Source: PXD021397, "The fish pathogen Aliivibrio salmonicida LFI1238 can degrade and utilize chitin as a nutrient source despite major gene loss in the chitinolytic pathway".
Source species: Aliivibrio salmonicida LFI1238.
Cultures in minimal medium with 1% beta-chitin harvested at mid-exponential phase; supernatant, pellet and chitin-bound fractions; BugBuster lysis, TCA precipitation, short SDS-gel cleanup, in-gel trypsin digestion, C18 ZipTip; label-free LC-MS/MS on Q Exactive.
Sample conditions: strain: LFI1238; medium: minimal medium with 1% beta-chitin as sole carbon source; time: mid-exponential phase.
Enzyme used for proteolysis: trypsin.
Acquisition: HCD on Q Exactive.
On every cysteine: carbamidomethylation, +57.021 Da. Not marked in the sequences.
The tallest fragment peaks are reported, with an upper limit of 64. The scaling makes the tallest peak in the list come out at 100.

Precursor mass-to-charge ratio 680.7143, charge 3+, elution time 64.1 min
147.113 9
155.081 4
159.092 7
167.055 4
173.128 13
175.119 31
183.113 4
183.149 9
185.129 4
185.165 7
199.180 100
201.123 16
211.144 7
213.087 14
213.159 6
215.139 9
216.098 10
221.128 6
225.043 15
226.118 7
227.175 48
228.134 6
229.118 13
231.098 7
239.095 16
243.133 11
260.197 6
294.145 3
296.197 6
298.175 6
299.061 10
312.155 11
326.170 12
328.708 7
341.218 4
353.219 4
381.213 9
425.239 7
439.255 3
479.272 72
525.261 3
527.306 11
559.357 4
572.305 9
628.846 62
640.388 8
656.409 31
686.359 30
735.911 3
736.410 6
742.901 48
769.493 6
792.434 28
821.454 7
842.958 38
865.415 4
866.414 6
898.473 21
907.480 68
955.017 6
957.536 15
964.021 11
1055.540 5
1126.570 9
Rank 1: LLETVLDLADNWLNVRR (confidence 99%)
PTMs: none | Chemical formula: C91H150N26O27 | Precursor error: +2.3 ppm | Intensity explained: 75% | Cleavages seen: 10 of 16 | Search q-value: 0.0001 | Source protein: Acetyltransferase (VSAL_II0846, B6ESB3) | Location: 102-118 | Organism: Aliivibrio salmonicida | Order not shown by the fragments: A9-D10, N11-R16
Fragment annotation:
159.092 imm W
173.128 TV-28 internal
175.119 y_1
183.113 TV-18 internal
185.129 LA internal
185.165 VL-28 internal
199.180 a_2
201.123 TV internal
213.087 ET-18 internal
213.159 VL internal
215.139 LE-28 internal
227.175 b_2
228.134 LN internal
229.118 LD internal
231.098 ET internal
243.133 LE internal
439.255 b_4-18
479.272 y_7(2+)
527.306 y_4-17
572.305 y_9(2+)
628.846 y_10(2+)
640.388 y_5-17
686.359 y_11(2+)
742.901 y_12(2+)
792.434 y_13(2+)
842.958 y_14(2+)
898.473 y_15-18(2+)
907.480 y_15(2+)
955.017 y_16-18(2+)
957.536 y_7
964.021 y_16(2+)
1055.540 y_8-17
1126.570 y_9-17